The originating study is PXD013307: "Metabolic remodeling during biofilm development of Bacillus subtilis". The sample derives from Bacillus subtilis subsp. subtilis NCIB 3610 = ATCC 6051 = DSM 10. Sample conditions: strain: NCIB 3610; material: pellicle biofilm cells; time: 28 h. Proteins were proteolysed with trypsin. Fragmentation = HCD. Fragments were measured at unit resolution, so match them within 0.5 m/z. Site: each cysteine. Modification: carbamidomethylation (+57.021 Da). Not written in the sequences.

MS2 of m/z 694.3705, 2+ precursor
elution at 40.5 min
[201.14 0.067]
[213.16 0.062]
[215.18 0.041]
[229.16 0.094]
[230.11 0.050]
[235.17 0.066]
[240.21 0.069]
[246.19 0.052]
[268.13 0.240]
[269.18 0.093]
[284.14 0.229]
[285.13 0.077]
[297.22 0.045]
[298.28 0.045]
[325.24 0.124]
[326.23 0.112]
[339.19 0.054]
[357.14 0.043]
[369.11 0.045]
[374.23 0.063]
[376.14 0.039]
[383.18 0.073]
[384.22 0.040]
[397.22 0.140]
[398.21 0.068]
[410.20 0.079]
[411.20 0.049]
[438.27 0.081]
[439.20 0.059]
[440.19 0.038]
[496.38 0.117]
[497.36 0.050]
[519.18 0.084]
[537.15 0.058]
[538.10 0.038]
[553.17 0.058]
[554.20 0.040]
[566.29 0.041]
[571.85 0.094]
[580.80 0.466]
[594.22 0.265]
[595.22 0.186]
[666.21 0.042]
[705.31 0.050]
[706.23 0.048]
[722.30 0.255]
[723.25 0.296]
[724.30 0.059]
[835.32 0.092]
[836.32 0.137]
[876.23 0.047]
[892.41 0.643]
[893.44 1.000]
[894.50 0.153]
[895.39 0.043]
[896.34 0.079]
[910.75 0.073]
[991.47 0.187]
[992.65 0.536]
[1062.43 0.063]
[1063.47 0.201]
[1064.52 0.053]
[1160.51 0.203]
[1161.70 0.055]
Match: IDPAVGLQGYQAR, 99%
Molecular formula: C61H98N18O19
Calculated monoisotopic mass: 1386.7256 Da
Precursor mass error: +0.6 ppm
Intensity explained: 35%
Backbone bonds with an ion: 10 of 12
Observed mass: 1386.726 Da
Termini: one end was not made by the enzyme
Peaks accounted for: 246.19 y2, 374.23 y3, 537.15 y4, 594.22 y5, 722.30 y6, 835.32 y7, 892.41 y8, 991.47 y9, 1062.43 y10, 580.80 y11 2+, 229.16 b2, 397.22 b4, 553.17 b6, 666.21 b7, 357.14 y3-NH3, 519.18 y4-H2O, 705.31 y6-NH3, 201.14 a2, 369.11 a4, 496.38 b5 or y9 2+